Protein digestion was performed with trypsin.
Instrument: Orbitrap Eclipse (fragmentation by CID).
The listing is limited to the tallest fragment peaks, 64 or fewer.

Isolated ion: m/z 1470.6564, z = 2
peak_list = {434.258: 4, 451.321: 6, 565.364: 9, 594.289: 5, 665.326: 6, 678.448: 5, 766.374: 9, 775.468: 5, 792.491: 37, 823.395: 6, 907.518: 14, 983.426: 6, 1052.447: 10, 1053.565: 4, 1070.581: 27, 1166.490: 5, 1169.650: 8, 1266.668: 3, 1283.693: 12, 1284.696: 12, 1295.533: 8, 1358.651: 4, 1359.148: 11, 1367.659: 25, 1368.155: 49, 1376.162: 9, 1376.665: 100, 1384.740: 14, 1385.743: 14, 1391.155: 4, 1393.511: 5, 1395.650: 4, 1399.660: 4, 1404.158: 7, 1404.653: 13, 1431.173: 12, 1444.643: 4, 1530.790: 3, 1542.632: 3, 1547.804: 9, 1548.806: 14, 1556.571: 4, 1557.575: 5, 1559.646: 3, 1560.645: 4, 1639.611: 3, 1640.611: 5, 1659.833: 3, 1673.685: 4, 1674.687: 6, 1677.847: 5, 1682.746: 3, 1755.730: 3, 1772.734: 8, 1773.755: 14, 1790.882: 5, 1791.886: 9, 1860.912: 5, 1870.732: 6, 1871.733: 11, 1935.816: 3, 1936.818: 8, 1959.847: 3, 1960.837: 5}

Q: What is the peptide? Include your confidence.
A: [TMTpro]-EC[Carbamidomethyl]ATGC[Carbamidomethyl]S[Phospho]NEYTNVYDNLNK[TMTpro], probability 99%

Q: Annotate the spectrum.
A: 451.321 [y1 +K[TMTpro]]; 565.364 [y2 +N]; 678.448 [y3 +L]; 792.491 [y4 +N]; 907.518 [y5 +D]; 1070.581 [y6 +Y]; 1169.650 [y7 +V]; 1283.693 [y8 +N]; 1384.740 [y9 +T]; 1547.804 [y10 +Y]; 1790.882 [y12 +NE]; 434.258 [b1 +[TMTpro]-E]; 594.289 [b2 +C[Carbamidomethyl]]; 665.326 [b3 +A]; 766.374 [b4 +T]; 823.395 [b5 +G]; 983.426 [b6 +C[Carbamidomethyl]]; 1393.511 [b9 +S[Phospho]NE]; 1556.571 [b10 +Y]; 1870.732 [b13 +TNV]; 775.468 [y4-NH3]; 1053.565 [y6-NH3]; 1266.668 [y8-NH3]; 1530.790 [y10-NH3]; 1659.833 [y11-NH3]; 1052.447 [b7-H3PO4]; 1166.490 [b8-H3PO4]; 1295.533 [b9-H3PO4]; 1559.646 [b11-H3PO4]; 1639.611 [b11-H2O]; 1673.685 [b12-H3PO4]; 1935.816 [b14-H3PO4]; 1284.696 [y8 iso1]; 1385.743 [y9 iso1]; 1548.806 [y10 iso1]; 1557.575 [b10 iso1]; 1560.645 [b11-H3PO4 iso1]; 1640.611 [b11-H2O iso1]; 1674.687 [b12-H3PO4 iso1]; 1791.886 [y12 iso1]; 1871.733 [b13 iso1]

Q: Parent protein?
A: Mannose-6-phosphate isomerase, putative (PF3D7_0801800, Q8IAL6), residues 706 to 724.

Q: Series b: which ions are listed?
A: b1, b2, b3, b4, b5, b6, b9, b10 and b13.

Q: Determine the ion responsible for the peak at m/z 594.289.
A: m/z 594.289 is due to b2, that is, the first 2 residues (EC), charge 1+.